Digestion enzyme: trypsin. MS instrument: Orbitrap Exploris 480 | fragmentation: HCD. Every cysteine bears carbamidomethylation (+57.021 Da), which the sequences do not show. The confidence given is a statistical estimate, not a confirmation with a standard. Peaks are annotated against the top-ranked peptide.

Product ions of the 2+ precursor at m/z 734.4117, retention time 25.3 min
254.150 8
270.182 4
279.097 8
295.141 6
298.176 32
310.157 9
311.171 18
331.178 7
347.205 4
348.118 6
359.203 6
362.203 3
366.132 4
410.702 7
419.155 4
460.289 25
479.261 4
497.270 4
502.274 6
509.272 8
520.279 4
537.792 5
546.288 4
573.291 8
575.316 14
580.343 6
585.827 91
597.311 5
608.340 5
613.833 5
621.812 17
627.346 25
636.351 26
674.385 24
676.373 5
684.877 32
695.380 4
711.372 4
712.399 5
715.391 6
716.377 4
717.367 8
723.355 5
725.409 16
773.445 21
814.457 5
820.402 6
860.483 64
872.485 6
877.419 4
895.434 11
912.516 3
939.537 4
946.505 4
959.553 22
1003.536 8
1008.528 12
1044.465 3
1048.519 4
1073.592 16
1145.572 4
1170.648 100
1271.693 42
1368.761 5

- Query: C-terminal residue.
  Asparagine, symbol N.

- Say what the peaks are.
  y7 at 773.445; y8 +S at 860.483; y9 +V at 959.553; y10 +N at 1073.592; y11 +P at 1170.648; y12 +T at 1271.693; y13 +P at 1368.761; b3 +VPT at 298.176; b5 +PN at 509.272; b6 +V at 608.340; b7 +S at 695.380; a3 at 270.182; precursor-H2O++ at 725.409; internal PNV at 311.171

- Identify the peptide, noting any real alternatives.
  1. VPTPNVSLVDLTVN [very likely]

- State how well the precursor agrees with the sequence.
  By calculation the m/z is 734.4063, which means an error of +7.3 ppm.

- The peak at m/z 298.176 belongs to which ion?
  The peak at m/z 298.176 is b3: the first 3 residues (VPT), charge 1+.

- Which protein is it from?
  Glyceraldehyde-3-phosphate dehydrogenase (BHS09_13545, A0A4Y6ATE4), residues 235 to 248 (shared; other genes: 1).

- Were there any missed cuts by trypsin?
  Missed cleavages: none.